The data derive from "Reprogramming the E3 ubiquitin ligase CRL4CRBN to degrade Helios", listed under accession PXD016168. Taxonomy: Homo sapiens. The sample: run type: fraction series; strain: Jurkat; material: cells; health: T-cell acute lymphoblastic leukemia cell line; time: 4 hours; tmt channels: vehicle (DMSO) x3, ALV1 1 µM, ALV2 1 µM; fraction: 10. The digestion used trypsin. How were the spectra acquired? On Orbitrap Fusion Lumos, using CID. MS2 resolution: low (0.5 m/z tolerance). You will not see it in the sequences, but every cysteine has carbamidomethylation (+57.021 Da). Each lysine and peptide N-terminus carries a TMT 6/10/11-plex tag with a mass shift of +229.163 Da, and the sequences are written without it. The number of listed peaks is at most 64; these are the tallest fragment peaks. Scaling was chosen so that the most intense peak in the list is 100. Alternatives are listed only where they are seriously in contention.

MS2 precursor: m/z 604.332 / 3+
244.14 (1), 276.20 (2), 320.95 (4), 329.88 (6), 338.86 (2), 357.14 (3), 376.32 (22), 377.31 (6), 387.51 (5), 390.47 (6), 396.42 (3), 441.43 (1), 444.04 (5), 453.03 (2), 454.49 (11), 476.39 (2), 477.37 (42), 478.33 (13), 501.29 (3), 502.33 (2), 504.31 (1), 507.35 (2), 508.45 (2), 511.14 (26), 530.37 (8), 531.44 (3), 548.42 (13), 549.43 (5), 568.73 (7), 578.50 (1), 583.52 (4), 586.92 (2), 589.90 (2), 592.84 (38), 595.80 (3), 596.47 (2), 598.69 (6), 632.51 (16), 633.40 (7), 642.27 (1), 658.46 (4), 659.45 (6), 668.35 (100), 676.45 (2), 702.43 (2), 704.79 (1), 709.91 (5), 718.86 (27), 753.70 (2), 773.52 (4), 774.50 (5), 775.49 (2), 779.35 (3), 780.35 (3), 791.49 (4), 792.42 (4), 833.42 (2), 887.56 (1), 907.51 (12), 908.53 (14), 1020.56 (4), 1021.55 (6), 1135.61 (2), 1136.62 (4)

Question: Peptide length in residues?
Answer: 12 residues long.

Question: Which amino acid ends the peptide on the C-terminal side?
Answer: That is lysine (K).

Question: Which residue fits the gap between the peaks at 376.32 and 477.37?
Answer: Spacing 101.05 -> threonine (T), residue mass 101.05.

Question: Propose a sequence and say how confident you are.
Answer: DGVMFQIDQATK
Assignment confidence: 99%

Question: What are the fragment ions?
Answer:
| m/z | ion |
|---|---|
| 376.32 | y1 |
| 477.37 | y2 |
| 548.42 | y3 |
| 676.45 | y4 |
| 791.49 | y5 |
| 396.42 | y5^2 |
| 453.03 | y6^2 |
| 501.29 | b3 |
| 779.35 | b5 |
| 907.51 | b6 |
| 454.49 | b6^2 |
| 1020.56 | b7 |
| 511.14 | b7^2 |
| 1135.61 | b8 |
| 718.86 | b11^2 |
| 530.37 | y3-18 |
| 658.46 | y4-18 |
| 773.52 | y5-18 |
| 774.50 | y5-17 |
| 632.51 | b9^2 or b4 |
| 377.31 | y1+i |
| 478.33 | y2+i |
| 549.43 | y3+i |
| 775.49 | y5-17+i |

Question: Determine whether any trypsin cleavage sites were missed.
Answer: Zero missed sites.

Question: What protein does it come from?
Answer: Mammalian ependymin-related protein 1 (EPDR1, Q9UM22), residues 100 to 111.